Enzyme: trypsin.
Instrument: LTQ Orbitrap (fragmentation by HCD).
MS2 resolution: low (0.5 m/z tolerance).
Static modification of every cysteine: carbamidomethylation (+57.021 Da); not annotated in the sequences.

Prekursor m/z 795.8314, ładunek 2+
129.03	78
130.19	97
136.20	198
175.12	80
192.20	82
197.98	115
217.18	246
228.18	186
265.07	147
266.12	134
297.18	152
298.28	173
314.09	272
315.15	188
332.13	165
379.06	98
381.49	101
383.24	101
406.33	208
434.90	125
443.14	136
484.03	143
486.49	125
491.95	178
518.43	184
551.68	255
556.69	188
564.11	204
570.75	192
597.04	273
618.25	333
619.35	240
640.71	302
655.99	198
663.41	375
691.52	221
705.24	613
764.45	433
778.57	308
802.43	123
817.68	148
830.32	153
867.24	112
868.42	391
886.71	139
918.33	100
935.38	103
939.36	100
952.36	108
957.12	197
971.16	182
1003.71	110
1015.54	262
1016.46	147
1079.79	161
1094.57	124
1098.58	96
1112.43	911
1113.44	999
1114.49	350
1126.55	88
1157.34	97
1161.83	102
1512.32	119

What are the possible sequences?
1) ETTM(ox)PFYSPDACR [firm, 99%]

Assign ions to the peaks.
136.20 [immonium Y], 175.12 [y1], 314.09 [b3-H2O], 332.13 [b3], 406.33 [y3], 434.90 [y7²⁺], 556.69 [y9²⁺], 618.25 [y5], 705.24 [y6], 868.42 [y7], 1015.54 [y8], 1016.46 [y8+i], 1094.57 [y9-H2O], 1112.43 [y9]

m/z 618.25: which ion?
m/z 618.25 = y5; the last 5 residues (PDACR), charge 1+.

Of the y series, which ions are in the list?
y1, y3, y5, y6, y7, y8 and y9.

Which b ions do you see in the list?
b3.

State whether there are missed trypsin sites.
None were missed.